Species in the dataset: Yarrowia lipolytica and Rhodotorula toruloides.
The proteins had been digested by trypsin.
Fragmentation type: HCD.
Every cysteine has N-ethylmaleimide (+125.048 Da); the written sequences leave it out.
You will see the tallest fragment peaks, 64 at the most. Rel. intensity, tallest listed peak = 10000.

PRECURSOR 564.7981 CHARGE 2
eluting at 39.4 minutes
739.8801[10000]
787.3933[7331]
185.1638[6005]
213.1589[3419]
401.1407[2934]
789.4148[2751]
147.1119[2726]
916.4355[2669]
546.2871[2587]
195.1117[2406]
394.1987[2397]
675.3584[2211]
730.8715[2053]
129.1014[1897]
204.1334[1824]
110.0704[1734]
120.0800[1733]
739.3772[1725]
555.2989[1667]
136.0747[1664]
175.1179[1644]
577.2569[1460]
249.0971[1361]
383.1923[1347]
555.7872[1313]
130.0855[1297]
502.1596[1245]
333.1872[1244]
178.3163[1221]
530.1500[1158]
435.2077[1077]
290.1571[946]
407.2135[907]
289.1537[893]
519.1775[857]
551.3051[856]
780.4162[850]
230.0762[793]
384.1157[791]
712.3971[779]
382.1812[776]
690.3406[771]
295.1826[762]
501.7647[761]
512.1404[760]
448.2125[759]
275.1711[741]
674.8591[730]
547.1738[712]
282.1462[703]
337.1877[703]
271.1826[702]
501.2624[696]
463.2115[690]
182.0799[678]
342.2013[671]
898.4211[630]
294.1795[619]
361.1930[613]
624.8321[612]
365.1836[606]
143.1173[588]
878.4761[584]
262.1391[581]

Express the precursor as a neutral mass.
Taking the proton mass 1.00728 off the m/z and then multiplying by 2 gives 1127.582 Da.

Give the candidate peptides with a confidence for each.
VLEPIEDGTR, 0.99

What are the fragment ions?
175.1179 (y1), 333.1872 (y3), 448.2125 (y4), 577.2569 (y5), 690.3406 (y6), 787.3933 (y7), 394.1987 (y7++), 916.4355 (y8), 213.1589 (b2), 342.2013 (b3), 898.4211 (y8-H2O), 185.1638 (a2), 555.7872 (parent-H2O++)

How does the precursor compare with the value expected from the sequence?
Theoretical m/z = 564.7984, thus error = -0.5 ppm.

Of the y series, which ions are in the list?
y1, y3, y4, y5, y6, y7 and y8.

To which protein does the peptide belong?
START-like domain protein (Rt10032_c11g4547, A0A511KJH7, Rhodotorula toruloides), residues 224 to 233; number of other genes with the same peptide: 2.